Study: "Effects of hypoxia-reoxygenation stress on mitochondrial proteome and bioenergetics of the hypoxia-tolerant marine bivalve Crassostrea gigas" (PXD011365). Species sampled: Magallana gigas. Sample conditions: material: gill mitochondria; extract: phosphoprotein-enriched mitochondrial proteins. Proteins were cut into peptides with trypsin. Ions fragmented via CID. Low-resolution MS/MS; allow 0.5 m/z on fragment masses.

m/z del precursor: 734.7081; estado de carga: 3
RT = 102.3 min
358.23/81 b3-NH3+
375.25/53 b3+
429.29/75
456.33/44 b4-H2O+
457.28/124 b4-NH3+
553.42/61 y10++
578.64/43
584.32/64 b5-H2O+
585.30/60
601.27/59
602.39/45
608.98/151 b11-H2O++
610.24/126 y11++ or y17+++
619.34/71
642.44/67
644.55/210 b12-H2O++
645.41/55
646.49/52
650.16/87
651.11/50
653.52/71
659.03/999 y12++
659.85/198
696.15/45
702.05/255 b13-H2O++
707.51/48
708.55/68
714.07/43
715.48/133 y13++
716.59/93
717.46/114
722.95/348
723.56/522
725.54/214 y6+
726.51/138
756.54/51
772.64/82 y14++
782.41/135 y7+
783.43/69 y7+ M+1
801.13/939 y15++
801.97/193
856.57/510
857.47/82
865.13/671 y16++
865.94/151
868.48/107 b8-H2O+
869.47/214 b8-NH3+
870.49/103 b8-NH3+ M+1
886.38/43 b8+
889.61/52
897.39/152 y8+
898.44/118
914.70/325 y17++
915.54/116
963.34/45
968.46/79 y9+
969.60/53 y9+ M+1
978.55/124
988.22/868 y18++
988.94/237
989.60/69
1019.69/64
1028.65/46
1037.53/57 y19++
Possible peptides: {"QVFVQGNIPNHAN[Deamidated]GFGINFK": "fairly high"}
Molecular formula: C101H148N28O28
Theoretical neutral mass: 2201.1018 Da
Precursor error: +0.3 ppm
Explained intensity: 60%
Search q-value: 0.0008
Protein's organism: Magallana gigas
Residues the ladder does not order: P9-N10, F15-K20